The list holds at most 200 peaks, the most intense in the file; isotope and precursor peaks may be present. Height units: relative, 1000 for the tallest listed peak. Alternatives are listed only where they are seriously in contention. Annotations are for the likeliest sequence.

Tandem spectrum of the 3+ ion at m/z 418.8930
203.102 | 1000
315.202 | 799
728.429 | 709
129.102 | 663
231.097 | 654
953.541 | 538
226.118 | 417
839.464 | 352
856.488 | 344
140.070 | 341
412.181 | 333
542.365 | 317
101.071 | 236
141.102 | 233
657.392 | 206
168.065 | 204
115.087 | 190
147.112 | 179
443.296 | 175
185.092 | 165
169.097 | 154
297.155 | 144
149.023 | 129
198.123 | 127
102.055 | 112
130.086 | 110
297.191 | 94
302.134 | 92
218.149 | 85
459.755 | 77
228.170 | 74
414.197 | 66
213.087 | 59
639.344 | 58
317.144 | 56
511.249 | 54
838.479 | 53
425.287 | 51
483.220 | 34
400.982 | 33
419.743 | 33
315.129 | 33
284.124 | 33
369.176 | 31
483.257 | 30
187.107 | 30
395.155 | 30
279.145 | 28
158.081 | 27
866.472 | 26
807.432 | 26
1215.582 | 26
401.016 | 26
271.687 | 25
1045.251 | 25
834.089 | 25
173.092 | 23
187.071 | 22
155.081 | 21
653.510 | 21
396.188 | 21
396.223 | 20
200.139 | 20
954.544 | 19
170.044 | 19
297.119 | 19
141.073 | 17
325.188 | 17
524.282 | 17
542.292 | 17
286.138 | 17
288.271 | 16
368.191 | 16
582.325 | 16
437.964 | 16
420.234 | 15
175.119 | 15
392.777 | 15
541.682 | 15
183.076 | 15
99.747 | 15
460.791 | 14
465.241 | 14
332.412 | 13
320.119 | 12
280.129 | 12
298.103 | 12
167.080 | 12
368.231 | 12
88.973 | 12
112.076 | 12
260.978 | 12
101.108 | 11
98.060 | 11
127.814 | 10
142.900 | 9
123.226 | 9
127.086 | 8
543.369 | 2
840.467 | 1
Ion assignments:
ion	m/z
y_1	147.112
y_2	218.149
y_3	315.202
y_4	443.296
y_5	542.365
y_5++	271.687
y_6	657.392
y_7	728.429
y_8	856.488
y_9	953.541
b_2	231.097
b_3	302.134
y_1-H2O	129.102
y_1-NH3	130.086
y_2-H2O	200.139
y_3-H2O	297.191
y_4-H2O	425.287
y_8-H2O	838.479
y_8-NH3	839.464
b_2-H2O	213.087
b_3-H2O	284.124
a_2	203.102
AP-CO internal	141.102
AP internal	169.097
AD internal	187.071
PQ-CO internal	198.123
PQ internal	226.118
VK internal	228.170
ADV internal	286.138
APQ internal	297.155
QAD internal	315.129
APQA internal	368.191
PQAD internal	412.181
QADV internal	414.197
PQADV internal	511.249
PQADVK internal	639.344
imm Q	101.071
imm K	101.108
imm E	102.055
y_5 M+1	543.369
y_8-NH3 M+1	840.467
y_9 M+1	954.544
Peptide candidates: {"TEAPQADVKPAK": 0.99}
Modifications: none | Elemental formula: C54H91N15O19 | Theoretical neutral mass: 1253.6616 Da | Precursor error: -3.5 ppm | Intensity explained: 80% | Cleavages seen: 10 of 11 | Source protein: Large ribosomal subunit protein P2 (G4VFI4) | Residues: 84-95 | Organism: Schistosoma mansoni | Measured neutral mass: 1253.657 Da | Order taken from the database: T1-E2

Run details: The biological material was derived from Schistosoma mansoni. Dissected worm fragments were sonicated, denatured with RapiGest, reduced, alkylated and trypsin-digested; 700 ng of peptides per run were separated over a 90 min gradient on a Q Exactive HF in positive mode with Top16 DDA. The sample: material: esophageal fragment of adult worm; time: adult, 45 days after mouse infection. Digestion enzyme: trypsin. These spectra were measured on Q Exactive HF.